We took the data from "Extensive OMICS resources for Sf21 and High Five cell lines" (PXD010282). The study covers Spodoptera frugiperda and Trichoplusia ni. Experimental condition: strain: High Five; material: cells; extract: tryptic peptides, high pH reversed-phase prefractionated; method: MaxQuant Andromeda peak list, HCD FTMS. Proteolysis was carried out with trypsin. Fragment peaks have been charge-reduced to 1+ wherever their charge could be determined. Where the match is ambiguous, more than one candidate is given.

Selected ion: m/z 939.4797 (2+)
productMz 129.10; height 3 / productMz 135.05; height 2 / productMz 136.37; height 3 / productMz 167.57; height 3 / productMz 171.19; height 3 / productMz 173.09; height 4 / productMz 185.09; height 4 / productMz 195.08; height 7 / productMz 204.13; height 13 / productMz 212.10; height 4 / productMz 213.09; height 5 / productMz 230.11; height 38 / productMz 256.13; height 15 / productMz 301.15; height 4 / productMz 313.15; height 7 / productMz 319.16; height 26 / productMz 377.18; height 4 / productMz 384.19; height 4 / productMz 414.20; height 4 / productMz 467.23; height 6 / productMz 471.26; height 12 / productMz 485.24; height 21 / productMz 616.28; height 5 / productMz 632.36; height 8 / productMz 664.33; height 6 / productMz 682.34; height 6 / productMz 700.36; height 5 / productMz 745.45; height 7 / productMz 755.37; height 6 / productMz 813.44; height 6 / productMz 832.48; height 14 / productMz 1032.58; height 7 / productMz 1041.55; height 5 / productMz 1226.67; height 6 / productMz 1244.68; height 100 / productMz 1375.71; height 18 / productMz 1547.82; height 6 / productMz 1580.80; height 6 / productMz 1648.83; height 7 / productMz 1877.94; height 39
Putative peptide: TQTTAMPDSISLSLIN(+0.98)GK (99%)
Elemental formula: C79H136N20O30S
Calculated mass: 1876.9452 Da
Error: -0.2 ppm
Matched intensity: 68%
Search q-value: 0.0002
Observed mass: 1876.945 Da
Fragment annotation:
mz,ion
129.10,y1-H2O
173.09,int(TA)
204.13,y2
212.10,b2-H2O
213.09,b2-NH3
230.11,b2
301.15,y3-H2O
313.15,b3-H2O
319.16,y3
414.20,b4-H2O
485.24,b5-H2O
616.28,b6-H2O
632.36,y6
745.45,y7
832.48,y8
1032.58,y10
1226.67,y12-H2O
1244.68,y12
1375.71,y13
1547.82,y15
1648.83,y16